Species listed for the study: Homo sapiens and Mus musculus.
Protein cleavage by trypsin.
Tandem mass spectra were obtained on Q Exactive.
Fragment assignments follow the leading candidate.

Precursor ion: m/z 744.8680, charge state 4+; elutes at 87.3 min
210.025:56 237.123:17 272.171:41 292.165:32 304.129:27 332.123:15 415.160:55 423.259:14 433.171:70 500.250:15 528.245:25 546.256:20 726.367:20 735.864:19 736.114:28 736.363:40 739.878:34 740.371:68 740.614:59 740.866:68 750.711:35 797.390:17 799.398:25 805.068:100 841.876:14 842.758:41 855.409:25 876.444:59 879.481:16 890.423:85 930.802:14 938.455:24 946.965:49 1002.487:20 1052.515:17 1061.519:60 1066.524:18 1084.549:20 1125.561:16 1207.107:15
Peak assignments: [(423.259, "y3"), (726.367, "y6"), (739.878, "y12++"), (797.390, "y13++"), (890.423, "y15++"), (1125.561, "y19++"), (750.711, "y19+++"), (1207.107, "y20++"), (805.068, "y20+++"), (842.758, "y21+++"), (876.444, "y22+++"), (930.802, "y23+++"), (855.409, "b7"), (1084.549, "b9"), (946.965, "b16++"), (1061.519, "b18++"), (1002.487, "y17-NH3++"), (332.123, "b3-H2O"), (433.171, "b4-H2O"), (546.256, "b5-H2O"), (938.455, "b8-H2O"), (1066.524, "b9-H2O"), (1052.515, "b18-H2O++"), (740.371, "prec-H2O++++"), (740.614, "prec-NH3++++"), (292.165, "YK internal"), (740.866, "prec-NH3++++ isotope")]
Sequences that fit: {"EGYTIYKTQLGEDHEKTKESSEYLK": 0.99}
PTMs: none
Matched intensity: 73%
Bond coverage: 14 of 24
Measured neutral mass: 2975.443 Da